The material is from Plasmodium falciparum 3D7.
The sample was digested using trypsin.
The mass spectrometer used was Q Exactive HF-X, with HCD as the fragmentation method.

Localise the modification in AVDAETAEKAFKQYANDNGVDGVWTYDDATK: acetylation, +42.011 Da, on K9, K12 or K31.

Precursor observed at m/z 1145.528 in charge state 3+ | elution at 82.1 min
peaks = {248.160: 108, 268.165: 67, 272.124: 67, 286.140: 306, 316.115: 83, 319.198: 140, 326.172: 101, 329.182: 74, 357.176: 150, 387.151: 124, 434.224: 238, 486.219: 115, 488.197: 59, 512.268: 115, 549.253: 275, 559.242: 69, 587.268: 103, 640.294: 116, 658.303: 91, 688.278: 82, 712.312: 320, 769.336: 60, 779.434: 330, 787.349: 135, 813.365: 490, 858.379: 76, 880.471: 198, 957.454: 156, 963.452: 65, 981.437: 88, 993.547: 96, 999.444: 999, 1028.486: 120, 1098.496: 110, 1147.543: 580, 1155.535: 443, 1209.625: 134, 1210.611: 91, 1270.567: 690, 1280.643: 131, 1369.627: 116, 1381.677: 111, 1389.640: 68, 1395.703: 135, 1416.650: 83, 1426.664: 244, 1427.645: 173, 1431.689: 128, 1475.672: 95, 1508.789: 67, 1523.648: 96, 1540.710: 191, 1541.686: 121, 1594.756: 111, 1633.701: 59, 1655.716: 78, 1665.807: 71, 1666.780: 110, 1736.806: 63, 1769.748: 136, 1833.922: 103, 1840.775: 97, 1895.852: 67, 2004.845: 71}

The modified residue is K9: AVDAETAEK[Acetyl]AFKQYANDNGVDGVWTYDDATK. What is seen for b9 at 957.454 and b10 at 1028.486 fits K9 and does not fit K12. y7 at 813.365, y8 at 999.444 and y11 at 1270.567: consistent with K9, not with K31.

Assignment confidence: very likely, 90%
Fragment matches:
248.16 → y2
319.20 → y3
434.22 → y4
549.25 → y5
712.31 → y6
813.37 → y7
999.44 → y8
1098.50 → y9
1155.54 → y10
1270.57 → y11
1369.63 → y12
1426.66 → y13
1540.71 → y14
1655.72 → y15
1769.75 → y16
1840.78 → y17
286.14 → b3
357.18 → b4
486.22 → b5
587.27 → b6
658.30 → b7
787.35 → b8
957.45 → b9
1028.49 → b10
1431.69 → b13
1594.76 → b14
1665.81 → b15
981.44 → y8-H2O
1523.65 → y14-NH3
640.29 → b7-H2O
769.34 → b8-H2O
329.18 → a4
272.12 → internal GVD
316.12 → internal DAE